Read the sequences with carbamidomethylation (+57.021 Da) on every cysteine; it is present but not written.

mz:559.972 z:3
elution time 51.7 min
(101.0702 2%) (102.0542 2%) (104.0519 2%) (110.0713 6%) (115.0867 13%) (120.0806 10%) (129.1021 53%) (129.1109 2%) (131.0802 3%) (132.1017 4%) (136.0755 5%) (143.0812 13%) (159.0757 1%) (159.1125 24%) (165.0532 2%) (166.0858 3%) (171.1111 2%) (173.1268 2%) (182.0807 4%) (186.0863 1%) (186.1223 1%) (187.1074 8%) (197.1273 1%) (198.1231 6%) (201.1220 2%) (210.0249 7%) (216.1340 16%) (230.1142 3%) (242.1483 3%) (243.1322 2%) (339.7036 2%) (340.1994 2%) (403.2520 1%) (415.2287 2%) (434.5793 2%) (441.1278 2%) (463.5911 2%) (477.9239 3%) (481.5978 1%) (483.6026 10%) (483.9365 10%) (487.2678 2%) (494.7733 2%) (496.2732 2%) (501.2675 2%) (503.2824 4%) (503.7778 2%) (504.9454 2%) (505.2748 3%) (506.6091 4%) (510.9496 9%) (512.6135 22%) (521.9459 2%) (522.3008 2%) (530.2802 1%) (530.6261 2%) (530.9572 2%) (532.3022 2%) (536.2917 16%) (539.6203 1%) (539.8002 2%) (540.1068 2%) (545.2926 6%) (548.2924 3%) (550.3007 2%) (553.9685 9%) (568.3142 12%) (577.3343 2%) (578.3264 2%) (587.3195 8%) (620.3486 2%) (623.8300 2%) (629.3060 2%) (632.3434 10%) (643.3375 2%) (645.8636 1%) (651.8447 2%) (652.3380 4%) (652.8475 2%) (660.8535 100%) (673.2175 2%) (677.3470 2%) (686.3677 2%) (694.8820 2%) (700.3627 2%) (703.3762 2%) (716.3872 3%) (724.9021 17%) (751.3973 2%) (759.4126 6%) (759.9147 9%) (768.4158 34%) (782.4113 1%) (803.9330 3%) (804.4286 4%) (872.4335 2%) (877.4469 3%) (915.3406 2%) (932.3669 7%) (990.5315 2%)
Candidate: AASKGQGALSERLRSF (confidence 99%)
Modified residues: none
Elemental formula: C71H120N24O23
Calculated monoisotopic mass: 1676.8958 Da
Cleavages seen: 10 of 15
Protein match: Receptor expression-enhancing protein 1 (REEP1, Q9H902)
Specificity: one end was not made by the enzyme
Order taken from the database: A8-E11, L13-S15
Fragment matches: {"imm Q": 101.0702, "imm E": 102.0542, "a2": 115.0867, "imm F": 120.0806, "AS-CO internal": 131.0802, "b2": 143.0812, "AS internal": 159.0757, "y1": 166.0858, "LS-CO internal": 173.1268, "GQ internal": 186.0863, "KG internal": 186.1223, "SK-H2O internal": 198.1231, "LS internal": 201.1220, "SK internal": 216.1340, "b3": 230.1142, "GAL internal": 242.1483, "y5²⁺": 339.7036, "b4-H2O": 340.1994, "b5": 415.2287, "y13³⁺": 483.6026, "y13³⁺ 13C": 483.9365, "y4-NH3": 505.2748, "y14³⁺": 512.6135, "y4": 522.3008, "y15³⁺": 536.2917, "y9²⁺": 539.8002, "prec-H2O³⁺": 553.9685, "y10²⁺": 568.3142, "y11-NH3²⁺": 623.8300, "y11²⁺": 632.3434, "y12-H2O²⁺": 651.8447, "y12-NH3²⁺": 652.3380, "y12²⁺": 660.8535, "y13-NH3²⁺": 716.3872, "y13²⁺": 724.9021, "y14-H2O²⁺": 759.4126, "y14-H2O²⁺ 13C": 759.9147, "y14²⁺": 768.4158, "y15²⁺": 803.9330, "y15²⁺ 13C": 804.4286, "y7-NH3": 877.4469, "y8-NH3": 990.5315}

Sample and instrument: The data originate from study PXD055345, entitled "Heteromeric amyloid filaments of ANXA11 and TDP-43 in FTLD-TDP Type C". In terms of species, the sample is from Homo sapiens. Recorded for this sample: material: prefrontal cortex, sarkosyl-insoluble filament extract; clinical group: FTLD-TDP type C; extract: sarkosyl-insoluble, chymotrypsin digest; fraction: 4. Digestion: chymotrypsin. Spectra were recorded on Q Exactive Plus using HCD fragmentation.